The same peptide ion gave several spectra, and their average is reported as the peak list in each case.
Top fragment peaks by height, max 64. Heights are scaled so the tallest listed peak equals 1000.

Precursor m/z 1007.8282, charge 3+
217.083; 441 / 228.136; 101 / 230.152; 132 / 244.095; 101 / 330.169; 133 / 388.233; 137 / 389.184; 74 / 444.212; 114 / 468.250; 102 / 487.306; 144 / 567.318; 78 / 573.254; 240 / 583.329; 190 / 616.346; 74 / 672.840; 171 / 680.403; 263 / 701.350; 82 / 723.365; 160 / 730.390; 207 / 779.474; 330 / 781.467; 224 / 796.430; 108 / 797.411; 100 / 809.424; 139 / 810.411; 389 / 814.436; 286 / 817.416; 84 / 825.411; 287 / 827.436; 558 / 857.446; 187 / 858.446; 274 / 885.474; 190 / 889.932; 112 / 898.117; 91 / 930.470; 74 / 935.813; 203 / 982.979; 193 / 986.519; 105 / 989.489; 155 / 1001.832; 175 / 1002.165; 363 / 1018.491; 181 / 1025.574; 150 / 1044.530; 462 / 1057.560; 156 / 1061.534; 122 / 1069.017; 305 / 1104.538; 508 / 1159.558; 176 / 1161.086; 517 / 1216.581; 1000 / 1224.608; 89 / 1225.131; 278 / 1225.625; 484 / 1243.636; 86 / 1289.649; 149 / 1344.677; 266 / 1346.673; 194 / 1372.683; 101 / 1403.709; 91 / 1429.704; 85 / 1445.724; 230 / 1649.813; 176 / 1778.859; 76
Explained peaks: y3 = 388.23; y4 = 487.31; y5 = 616.35; y6 = 730.39; y7 = 858.45; y8 = 1044.53; y9 = 1159.56; y10 = 1216.58; y11 = 1344.68; y11 2+ = 672.84; y12 = 1445.72; y12 2+ = 723.37; y14 = 1649.81; y14 2+ = 825.41; y15 = 1778.86; y15 2+ = 889.93; y16 2+ = 982.98; y17 2+ = 1018.49; y18 2+ = 1069.02; y19 2+ = 1104.54; y20 2+ = 1161.09; y21 2+ = 1225.13; y22 2+ = 1289.65; y23 2+ = 1346.67; y23 3+ = 898.12; y24 3+ = 935.81; b2 = 217.08; b3 = 330.17; b4 = 444.21; b5 = 573.25; b6 = 701.35; b7 = 814.44; b8 = 885.47; b9 = 986.52; b10 = 1057.56; b11 = 1243.64; b12 = 1372.68; b13 = 1429.70; b18 2+ = 989.49; b7-H2O = 796.43; b7-NH3 = 797.41; b11-H2O = 1225.63; precursor-H2O 3+ = 1001.83; precursor-NH3 3+ = 1002.17; int LN = 228.14; int TK = 230.15; int NE = 244.10
Rank 1: SELNEKLATAWEGFTKGDWQNEVNVR
Certainty: high, 99%
Alternatives: none close
Mods: none
Theoretical neutral mass: 3020.4628 Da
Matched intensity: 77%
Order taken from the database: S1-E2, N24-R26

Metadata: The sample comes from Escherichia coli. Fragmentation was carried out by HCD.